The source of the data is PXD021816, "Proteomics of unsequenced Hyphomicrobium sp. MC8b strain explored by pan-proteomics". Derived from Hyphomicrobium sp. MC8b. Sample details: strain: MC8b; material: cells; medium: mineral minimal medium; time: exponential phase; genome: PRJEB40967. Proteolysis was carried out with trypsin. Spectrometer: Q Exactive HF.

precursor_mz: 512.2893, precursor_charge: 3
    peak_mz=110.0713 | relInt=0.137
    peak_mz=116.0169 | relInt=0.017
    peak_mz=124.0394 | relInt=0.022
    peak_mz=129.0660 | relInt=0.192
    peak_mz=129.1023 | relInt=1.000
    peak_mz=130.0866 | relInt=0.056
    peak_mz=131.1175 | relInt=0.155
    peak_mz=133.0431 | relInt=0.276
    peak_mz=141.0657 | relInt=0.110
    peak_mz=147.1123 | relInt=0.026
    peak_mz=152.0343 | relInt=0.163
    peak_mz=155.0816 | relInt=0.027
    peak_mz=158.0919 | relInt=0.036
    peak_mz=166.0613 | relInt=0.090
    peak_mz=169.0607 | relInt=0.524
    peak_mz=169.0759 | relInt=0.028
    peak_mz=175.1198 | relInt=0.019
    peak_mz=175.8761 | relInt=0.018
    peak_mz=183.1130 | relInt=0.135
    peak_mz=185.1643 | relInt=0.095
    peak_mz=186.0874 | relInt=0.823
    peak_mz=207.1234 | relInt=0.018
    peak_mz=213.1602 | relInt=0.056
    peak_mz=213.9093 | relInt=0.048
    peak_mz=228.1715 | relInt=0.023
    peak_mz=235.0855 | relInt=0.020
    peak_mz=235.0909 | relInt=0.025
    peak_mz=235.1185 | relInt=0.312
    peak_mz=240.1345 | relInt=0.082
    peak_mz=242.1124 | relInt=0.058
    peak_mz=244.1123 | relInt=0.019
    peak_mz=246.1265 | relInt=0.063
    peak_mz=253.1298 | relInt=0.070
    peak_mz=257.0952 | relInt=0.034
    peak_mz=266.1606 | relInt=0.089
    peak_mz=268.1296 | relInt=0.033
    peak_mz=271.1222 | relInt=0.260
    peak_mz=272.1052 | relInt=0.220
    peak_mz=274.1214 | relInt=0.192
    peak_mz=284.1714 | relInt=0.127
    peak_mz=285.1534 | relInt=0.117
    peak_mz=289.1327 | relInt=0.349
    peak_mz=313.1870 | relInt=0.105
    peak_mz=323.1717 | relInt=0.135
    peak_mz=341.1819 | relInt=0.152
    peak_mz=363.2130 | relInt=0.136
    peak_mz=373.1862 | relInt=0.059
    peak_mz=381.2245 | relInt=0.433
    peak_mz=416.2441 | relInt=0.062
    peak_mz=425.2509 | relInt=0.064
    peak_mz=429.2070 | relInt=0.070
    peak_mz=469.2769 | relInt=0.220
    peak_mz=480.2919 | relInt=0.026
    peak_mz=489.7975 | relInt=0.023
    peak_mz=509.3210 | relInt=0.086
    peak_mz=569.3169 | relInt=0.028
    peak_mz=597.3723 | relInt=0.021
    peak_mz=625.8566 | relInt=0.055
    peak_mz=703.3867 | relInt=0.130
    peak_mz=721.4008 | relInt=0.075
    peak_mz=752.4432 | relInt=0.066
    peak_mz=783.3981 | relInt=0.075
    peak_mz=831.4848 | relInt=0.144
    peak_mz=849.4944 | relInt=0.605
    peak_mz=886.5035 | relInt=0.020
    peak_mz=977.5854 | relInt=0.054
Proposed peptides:
- GQVLC[Carbamidomethyl]KPGSVKPHK (firm)
Chemical formula: C67H115N21O18S
Mass error: +0.7 ppm
Intensity explained: 60%
Bonds covered: 10 of 13
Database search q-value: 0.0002
Protein: Elongation factor Tu (tuf, A0A1I7ND00)
Neutral mass: 1533.846 Da
Assignments:
110.0713 Imm-H
129.1023 y1-18
130.0866 y1-17
133.0431 Imm-C(cam)
147.1123 y1
158.0919 a2
169.0607 b2-17
186.0874 b2
242.1124 int PGS
266.1606 y2-18
268.1296 b3-17
284.1714 y2
285.1534 b3
341.1819 int PGSV
363.2130 y3-18
381.2245 y3
416.2441 y8-18^2
425.2509 y8^2
469.2769 int PGSVK
480.2919 y9-18^2
509.3210 y4
569.3169 y10^2
625.8566 y11^2
752.4432 y7
831.4848 y8-18
849.4944 y8
977.5854 y9